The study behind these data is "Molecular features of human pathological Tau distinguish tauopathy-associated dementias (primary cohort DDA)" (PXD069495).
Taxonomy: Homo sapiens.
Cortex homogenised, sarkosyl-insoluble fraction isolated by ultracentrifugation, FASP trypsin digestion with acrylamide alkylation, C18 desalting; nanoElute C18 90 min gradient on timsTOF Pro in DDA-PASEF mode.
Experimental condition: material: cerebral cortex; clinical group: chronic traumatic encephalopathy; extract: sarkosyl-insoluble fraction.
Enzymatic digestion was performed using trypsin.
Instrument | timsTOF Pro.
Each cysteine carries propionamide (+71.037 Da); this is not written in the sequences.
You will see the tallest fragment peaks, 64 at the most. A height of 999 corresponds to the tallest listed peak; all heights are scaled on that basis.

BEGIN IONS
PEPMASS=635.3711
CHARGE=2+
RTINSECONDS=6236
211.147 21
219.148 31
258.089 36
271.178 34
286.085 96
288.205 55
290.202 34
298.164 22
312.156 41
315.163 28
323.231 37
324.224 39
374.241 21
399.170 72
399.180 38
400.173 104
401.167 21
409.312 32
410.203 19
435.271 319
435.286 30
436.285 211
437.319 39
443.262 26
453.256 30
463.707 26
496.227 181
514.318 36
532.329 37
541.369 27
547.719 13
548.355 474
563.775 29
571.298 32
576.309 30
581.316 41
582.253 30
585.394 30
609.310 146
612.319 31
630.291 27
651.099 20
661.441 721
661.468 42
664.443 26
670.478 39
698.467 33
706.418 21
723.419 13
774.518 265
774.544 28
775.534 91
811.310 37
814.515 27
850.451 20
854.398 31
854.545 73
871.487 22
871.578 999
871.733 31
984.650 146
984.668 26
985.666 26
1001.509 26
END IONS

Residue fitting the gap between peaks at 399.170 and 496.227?
That is a gap of 97.057, so it matches proline (P) (residue mass 97.053).

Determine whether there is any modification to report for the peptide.
Yes, namely cyclisation to pyroglutamate on the N-terminus.

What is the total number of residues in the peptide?
Residues: 10.

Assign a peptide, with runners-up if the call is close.
[-18.0106]-ECLPLIIFLR (fairly confident, 90%)

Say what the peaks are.
a2+ = 258.089; y2-NH3+ = 271.178; b2+ = 286.085; y2+ = 288.205; b3+ = 399.170; y3+ = 435.271; y7++ = 436.285; b4+ = 496.227; y4+ = 548.355; a5+ = 581.316; b5+ = 609.310; y5+ = 661.441; y6+ = 774.518; y7-NH3+ = 854.545; y7+ = 871.578; y8+ = 984.668; y8+ 13C = 985.666

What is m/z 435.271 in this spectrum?
Identity of m/z 435.271: y3+ - the last 3 residues (FLR), charge 1+.